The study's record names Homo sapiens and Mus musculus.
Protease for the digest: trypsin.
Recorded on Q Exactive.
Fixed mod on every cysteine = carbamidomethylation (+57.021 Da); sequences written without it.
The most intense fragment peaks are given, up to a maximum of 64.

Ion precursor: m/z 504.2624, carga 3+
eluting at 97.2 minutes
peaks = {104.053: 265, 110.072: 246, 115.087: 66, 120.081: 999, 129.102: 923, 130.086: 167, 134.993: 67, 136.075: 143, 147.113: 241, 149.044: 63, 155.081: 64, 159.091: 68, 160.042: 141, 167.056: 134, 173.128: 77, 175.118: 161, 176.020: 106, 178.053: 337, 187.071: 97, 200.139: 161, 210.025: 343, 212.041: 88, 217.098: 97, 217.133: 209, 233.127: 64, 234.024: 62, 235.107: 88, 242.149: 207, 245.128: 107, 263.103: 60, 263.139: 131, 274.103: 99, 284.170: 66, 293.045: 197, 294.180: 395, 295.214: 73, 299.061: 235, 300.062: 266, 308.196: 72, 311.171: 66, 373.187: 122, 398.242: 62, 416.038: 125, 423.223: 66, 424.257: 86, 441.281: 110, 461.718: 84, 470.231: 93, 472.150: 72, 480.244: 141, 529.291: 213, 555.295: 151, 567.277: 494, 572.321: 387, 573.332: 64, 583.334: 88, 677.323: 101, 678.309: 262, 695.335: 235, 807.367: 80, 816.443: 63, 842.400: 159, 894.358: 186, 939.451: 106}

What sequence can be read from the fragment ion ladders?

The neutral mass is 1509.765 Da for the 3+ precursor at m/z 504.2624.

We read the y series from the C-terminus, starting from water plus a proton (19.018):
y1 147.113: +128.095 = K
y2 294.180: +147.067 = F
y3 423.223: +129.043 = E
y4 480.244: +57.021 = G
y5 567.277: +87.033 = S
y6 695.335: +128.058 = Q
y7 842.400: +147.065 = F
y8 939.451: +97.051 = P
From the final y ion to the full peptide (MH+): 571.32 = a stretch of undetermined residues

Take a proton (1.007) as the start and read the b series from the N-terminus:
b2 200.139: +199.132 = tentatively A + K, order unknown
b4 441.281: +241.142 = tentatively L/I + Q, order unknown
b5 572.321: +131.040 = M
b7 816.443: +244.122 = tentatively F + P, or L/I + M, order unknown

Result: [199.132 Da][241.142 Da]MPFQSGEFK, incomplete where a mass is shown.

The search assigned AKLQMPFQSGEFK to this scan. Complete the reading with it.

AK weighs 199.132, for the gap of 199.132.
LQ weighs 241.143, for the gap of 241.142.
Its calculated mass is 1509.765 Da, and the precursor gives 1509.765.

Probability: 99%
Identified fragments:
104.053: immonium M
120.081: immonium F
129.102: y1-H2O
130.086: y1-NH3
147.113: y1
187.071: int GE
200.139: b2
217.133: int PF-CO
242.149: int LQ
245.128: int PF
274.103: int SGE
294.180: y2
295.214: b3-H2O
373.187: int LQM
423.223: y3
424.257: b4-NH3
441.281: b4
461.718: y8-NH3^2
470.231: y8^2
480.244: y4
555.295: b5-NH3
567.277: y5
572.321: b5
677.323: y6-H2O
678.309: y6-NH3
695.335: y6
816.443: b7
842.400: y7
939.451: y8